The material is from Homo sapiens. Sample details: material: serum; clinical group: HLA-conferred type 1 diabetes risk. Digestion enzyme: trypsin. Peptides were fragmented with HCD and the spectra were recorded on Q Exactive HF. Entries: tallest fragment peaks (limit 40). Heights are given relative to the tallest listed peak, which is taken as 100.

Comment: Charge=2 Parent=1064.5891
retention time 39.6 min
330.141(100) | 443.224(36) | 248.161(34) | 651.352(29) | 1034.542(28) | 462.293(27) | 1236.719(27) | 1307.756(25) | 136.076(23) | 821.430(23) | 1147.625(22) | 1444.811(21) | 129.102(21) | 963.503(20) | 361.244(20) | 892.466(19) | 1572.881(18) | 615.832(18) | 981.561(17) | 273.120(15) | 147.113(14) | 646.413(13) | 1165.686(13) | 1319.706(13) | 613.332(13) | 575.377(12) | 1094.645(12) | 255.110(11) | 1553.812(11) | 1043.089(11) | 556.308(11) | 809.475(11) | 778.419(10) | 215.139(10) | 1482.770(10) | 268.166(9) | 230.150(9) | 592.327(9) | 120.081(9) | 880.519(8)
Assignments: 147.113 = y1 +K, 248.161 = y2 +T, 361.244 = y3 +L, 462.293 = y4 +T, 575.377 = y5 +L, 646.413 = y6 +A, 809.475 = y7 +Y, 880.519 = y8 +A, 981.561 = y9 +T, 1094.645 = y10 +I, 1165.686 = y11 +A, 1236.719 = y12 +A, 1307.756 = y13 +A, 1444.811 = y14 +H, 1572.881 = y16 +GA, 273.120 = b3 +(+43.01)-ASA, 330.141 = b4 +G, 443.224 = b5 +L, 556.308 = b6 +L, 613.332 = b7 +G, 821.430 = b9 +AH, 892.466 = b10 +A, 963.503 = b11 +A, 1034.542 = b12 +A, 1147.625 = b13 +I, 1319.706 = b15 +TA, 1482.770 = b16 +Y, 1553.812 = b17 +A, 129.102 = y1-H2O, 230.150 = y2-H2O, 255.110 = b3-H2O, 615.832 = b14-H2O^2+, 651.352 = b15-H2O^2+, 215.139 = int IT, 136.076 = immonium Y
Peptide matches:
1) (+43.01)-ASAGLLGAHAAAITAYALTLTK - 0.90
Modified residues: carbamylation on the N-terminus; Formula: C95H158N26O29; Precursor mass error: -2.4 ppm; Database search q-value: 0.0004; Neutral mass: 2127.164 Da